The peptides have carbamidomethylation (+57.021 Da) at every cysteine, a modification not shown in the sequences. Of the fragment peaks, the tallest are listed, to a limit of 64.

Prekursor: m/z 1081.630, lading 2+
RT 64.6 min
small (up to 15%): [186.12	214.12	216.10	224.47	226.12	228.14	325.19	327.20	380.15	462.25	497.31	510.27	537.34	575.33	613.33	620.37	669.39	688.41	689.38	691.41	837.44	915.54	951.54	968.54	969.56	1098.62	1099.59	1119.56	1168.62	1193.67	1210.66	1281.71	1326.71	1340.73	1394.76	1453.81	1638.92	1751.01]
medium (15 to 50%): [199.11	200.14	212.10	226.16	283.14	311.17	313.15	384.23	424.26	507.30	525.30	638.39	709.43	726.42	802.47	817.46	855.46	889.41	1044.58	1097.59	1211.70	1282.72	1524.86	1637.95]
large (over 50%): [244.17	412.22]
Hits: {"TPNVLIALELEGKNELAIPK": "almost certain, 99%"}
Cleavages seen: 11 of 19 | Observed mass: 2161.245 Da
Peak labels: 186.12 is internal-GK, 199.11 is b2, 212.10 is internal-PN, 214.12 is internal-NV, 226.16 is y2-H2O, 244.17 is y2, 311.17 is internal-PNV, 313.15 is b3, 327.20 is internal-NVL, 384.23 is a4, 412.22 is b4, 424.26 is internal-PNVL, 497.31 is a5, 507.30 is b5-H2O, 525.30 is b5, 537.34 is internal-PNVLI, 620.37 is b6-H2O, 638.39 is b6, 691.41 is b7-H2O, 709.43 is b7, 951.54 is b9, 969.56 is y9, 1098.62 is y10, 1193.67 is b11, 1211.70 is y11, 1340.73 is y12, 1453.81 is y13, 1524.86 is y14, 1637.95 is y15, 1751.01 is y16

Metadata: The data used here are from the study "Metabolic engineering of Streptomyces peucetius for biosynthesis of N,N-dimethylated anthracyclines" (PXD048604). Taxonomy: Streptomyces peucetius subsp. caesius. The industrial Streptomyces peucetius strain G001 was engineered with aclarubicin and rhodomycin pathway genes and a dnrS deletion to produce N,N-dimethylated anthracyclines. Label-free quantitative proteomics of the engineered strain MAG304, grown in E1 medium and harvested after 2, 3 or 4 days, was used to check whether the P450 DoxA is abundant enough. The peptides come from proteins digested with trypsin. Precursors were fragmented using HCD; instrument: Q Exactive HF.